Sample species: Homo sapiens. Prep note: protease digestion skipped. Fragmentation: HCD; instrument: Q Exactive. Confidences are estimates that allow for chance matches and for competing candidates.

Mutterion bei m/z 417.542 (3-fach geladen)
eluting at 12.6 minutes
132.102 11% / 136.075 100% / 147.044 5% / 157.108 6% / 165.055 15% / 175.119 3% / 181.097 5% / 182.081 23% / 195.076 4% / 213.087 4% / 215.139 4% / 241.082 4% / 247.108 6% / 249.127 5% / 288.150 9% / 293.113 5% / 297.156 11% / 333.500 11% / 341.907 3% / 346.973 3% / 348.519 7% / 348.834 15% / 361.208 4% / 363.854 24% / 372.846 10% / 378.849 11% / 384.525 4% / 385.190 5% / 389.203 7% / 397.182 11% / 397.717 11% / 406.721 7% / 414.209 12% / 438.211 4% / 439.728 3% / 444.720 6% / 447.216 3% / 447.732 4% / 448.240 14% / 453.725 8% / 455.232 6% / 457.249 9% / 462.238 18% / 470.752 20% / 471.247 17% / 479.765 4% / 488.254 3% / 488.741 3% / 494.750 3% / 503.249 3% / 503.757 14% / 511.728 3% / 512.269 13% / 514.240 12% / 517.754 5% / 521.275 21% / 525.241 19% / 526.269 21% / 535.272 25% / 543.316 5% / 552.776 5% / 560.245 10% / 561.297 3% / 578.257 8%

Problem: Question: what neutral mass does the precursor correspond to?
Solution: Neutral mass = 3 × (m/z − 1.00728) = 1249.604 Da.

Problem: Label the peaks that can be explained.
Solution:
y1 +Y 182.08
y8 2+ 561.30
b6 2+ 406.72
b7 2+ +E 471.25
b8 2+ +Q 535.27
y2-NH3 293.11
y4-NH3 578.26
y7-NH3 2+ 488.25
y8-NH3 2+ 552.78
b2-H2O 241.08
b3-H2O 397.18
b4-H2O 525.24
b6-H2O 2+ 397.72
b7-H2O 2+ 462.24
b8-H2O 2+ 526.27
int ERQ 414.21
Imm-Y 136.08

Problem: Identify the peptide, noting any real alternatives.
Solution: EERQLREQY [high]